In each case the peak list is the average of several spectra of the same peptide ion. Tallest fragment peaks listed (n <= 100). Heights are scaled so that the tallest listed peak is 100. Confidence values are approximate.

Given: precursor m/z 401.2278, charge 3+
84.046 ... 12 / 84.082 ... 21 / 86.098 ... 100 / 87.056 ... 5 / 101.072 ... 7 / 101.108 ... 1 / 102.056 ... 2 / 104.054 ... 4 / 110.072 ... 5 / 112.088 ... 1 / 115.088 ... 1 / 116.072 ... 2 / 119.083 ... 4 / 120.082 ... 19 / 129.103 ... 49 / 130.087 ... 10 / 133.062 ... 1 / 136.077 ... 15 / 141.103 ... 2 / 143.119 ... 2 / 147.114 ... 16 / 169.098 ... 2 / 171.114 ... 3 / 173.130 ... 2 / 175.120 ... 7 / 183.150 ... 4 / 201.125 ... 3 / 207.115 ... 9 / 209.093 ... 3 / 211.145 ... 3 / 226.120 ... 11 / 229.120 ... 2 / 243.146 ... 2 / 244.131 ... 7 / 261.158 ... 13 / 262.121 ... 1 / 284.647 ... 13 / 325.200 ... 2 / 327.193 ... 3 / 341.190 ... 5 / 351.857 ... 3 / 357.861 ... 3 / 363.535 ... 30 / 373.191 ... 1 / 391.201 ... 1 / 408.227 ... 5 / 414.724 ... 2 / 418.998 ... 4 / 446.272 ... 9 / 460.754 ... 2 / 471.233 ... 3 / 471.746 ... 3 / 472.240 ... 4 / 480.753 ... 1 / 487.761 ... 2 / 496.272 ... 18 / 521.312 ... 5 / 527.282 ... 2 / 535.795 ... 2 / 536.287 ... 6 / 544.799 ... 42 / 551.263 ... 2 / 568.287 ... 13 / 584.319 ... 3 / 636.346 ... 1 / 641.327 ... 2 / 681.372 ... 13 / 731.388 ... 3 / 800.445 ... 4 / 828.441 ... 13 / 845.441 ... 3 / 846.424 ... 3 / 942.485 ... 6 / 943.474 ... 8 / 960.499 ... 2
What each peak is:
y1	147.11
y2	261.16
y3	408.23
y4	521.31
y7++	460.75
y8++	496.27
y9++	544.80
y9+++	363.54
b2	211.15
b6	681.37
b6++	341.19
y1-H2O	129.10
y1-NH3	130.09
y2-H2O	243.15
y2-NH3	244.13
y3-NH3	391.20
y8-NH3++	487.76
y9-H2O++	535.80
y9-NH3++	536.29
a2	183.15
int PA-CO	141.10
int PA	169.10
int DL-CO	201.13
int DL	229.12
int FN	262.12
int PAR	325.20
int ARQD	471.23
int PARQD	568.29
imm Q-NH3	84.05
imm K-NH3	84.08
imm L/I	86.10
imm N	87.06
imm Q	101.07
imm K	101.11
imm R-NH3	112.09
imm F	120.08
Leading candidate: LPARQDLFNK
Posterior probability: 99%
Modified residues: none; Intensity explained: 72%; Protein match: Glycerol-3-phosphate acyltransferase (plsB, P0A7A7); Order not shown by the fragments: R4-D6

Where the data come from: The analysed material came from Escherichia coli. Fragmentation mode: HCD.